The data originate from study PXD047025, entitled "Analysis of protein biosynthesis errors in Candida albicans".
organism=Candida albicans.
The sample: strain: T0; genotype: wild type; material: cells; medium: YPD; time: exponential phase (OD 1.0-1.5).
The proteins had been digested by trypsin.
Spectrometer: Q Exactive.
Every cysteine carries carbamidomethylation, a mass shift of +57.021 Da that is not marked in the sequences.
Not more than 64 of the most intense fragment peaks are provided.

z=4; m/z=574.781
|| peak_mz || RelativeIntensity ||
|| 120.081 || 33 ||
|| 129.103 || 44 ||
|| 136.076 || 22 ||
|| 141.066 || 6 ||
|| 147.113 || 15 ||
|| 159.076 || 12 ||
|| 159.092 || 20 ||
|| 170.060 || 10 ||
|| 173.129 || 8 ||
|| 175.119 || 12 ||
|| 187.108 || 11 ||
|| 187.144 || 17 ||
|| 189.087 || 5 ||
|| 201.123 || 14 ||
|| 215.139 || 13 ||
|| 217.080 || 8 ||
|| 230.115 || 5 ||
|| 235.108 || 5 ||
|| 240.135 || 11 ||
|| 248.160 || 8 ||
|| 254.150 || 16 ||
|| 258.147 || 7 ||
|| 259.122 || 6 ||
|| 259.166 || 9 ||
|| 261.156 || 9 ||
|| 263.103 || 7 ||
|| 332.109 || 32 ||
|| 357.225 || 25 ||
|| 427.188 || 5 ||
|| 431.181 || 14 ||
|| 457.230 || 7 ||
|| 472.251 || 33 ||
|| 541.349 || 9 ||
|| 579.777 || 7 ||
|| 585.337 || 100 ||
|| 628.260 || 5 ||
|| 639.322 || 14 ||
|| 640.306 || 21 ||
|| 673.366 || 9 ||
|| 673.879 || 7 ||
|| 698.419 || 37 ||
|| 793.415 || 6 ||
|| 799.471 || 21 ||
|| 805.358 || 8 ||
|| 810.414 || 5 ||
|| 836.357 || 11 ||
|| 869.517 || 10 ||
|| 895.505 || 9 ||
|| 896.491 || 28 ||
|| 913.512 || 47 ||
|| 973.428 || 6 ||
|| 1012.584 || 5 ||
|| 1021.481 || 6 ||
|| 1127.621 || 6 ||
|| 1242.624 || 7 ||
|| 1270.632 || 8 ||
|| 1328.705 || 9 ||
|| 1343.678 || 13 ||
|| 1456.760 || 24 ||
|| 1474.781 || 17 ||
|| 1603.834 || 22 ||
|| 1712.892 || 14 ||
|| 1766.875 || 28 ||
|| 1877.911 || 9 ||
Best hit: WNTQYEEAERKIEEELTK - 0.90
Modifications: none; Calculated mass: 2295.1019 Da; Backbone bonds with an ion: 6 of 17; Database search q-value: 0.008; Species: Candida albicans; Neutral mass: 2295.095 Da
Ion assignments:
- 129.103: y1-H2O
- 136.076: Y immonium
- 147.113: y1
- 159.092: W immonium
- 248.160: y2
- 673.366: y11^2
- 793.415: y13-H2O^2
- 1127.621: y9-H2O
- 1328.705: y11-NH3
- 1456.760: y12-H2O
- 1474.781: y12
- 1603.834: y13
- 1766.875: y14
- 1877.911: y15-NH3